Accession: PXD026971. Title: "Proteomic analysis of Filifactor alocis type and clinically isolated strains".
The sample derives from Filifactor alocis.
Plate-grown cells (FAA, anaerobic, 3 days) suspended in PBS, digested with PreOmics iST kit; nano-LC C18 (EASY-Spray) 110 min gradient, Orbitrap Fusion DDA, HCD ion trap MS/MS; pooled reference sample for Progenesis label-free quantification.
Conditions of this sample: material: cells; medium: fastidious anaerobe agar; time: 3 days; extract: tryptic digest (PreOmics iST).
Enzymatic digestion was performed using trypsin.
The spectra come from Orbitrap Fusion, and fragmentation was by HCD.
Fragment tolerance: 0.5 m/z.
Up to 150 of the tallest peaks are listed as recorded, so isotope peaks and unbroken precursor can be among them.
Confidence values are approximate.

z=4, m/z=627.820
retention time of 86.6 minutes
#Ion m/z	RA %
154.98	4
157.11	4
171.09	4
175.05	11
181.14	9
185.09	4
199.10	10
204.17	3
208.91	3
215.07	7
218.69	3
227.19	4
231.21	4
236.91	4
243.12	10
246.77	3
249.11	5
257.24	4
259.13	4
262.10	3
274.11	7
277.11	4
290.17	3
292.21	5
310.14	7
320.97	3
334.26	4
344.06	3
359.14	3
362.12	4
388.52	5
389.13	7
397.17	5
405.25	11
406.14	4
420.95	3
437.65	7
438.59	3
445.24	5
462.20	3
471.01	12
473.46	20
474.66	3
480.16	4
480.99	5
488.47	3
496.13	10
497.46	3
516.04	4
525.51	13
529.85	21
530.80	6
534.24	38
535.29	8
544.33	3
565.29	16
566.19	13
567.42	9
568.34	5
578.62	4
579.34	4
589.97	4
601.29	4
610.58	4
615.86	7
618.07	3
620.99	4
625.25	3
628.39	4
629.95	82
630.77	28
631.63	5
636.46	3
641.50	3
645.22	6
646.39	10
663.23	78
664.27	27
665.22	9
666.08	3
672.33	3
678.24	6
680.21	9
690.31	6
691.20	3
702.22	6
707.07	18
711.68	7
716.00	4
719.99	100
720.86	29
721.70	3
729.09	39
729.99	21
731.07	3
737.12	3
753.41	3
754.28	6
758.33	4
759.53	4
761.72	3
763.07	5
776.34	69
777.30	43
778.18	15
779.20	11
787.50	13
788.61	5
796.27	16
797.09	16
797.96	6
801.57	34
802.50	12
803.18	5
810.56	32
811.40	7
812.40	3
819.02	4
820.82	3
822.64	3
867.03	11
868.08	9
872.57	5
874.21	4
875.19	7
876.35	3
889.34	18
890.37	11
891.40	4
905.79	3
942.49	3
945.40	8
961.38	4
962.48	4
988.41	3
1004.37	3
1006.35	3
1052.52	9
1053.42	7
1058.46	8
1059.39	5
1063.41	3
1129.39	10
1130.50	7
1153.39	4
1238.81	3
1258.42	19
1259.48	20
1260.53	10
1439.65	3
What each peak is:
- 719.99: b15-H2O^2+
- 629.95: b13^2+
- 663.23: y5
- 776.34: y6
- 777.30: y6 isotope
- 729.09: b15^2+
- 534.24: y4
- 801.57: b16-H2O^2+
- 810.56: b16^2+
- 664.27: y5 isotope
- 529.85: b11^2+
- 473.46: b10^2+
- 1258.42: b13
- 889.34: y7
- 565.29: b12^2+
- 175.05: y1
- 405.25: y3
- 867.03: b17^2+
- 890.37: y7 isotope
- 199.10: b4^2+
- 1129.39: b12
- 496.13: b5
- 1052.52: y8
- 680.21: b7
- 535.29: y4 isotope
- 945.40: b10
- 1058.46: b11
- 1130.50: b12 isotope
- 274.11: y2
- 1053.42: y8 isotope
- 678.24: b14^2+
- 645.22: y5-H2O
- 690.31: y11^2+
- 1059.39: b11 isotope
- 397.17: b4
- 758.33: y6-H2O
- 406.14: y3 isotope
Proposed peptides:
* SGDHVALGHALAEPTYLLEEMVR (prob. 0.99)
Bond coverage: 16 of 22; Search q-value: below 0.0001; Source protein: 4-hydroxybutyrate coenzyme A transferase (cat, D6GQD7); Residues: 23-45; Species: Filifactor alocis; Observed mass: 2507.251 Da; Residues the ladder does not order: S1-H4, A6-L7, G8-A10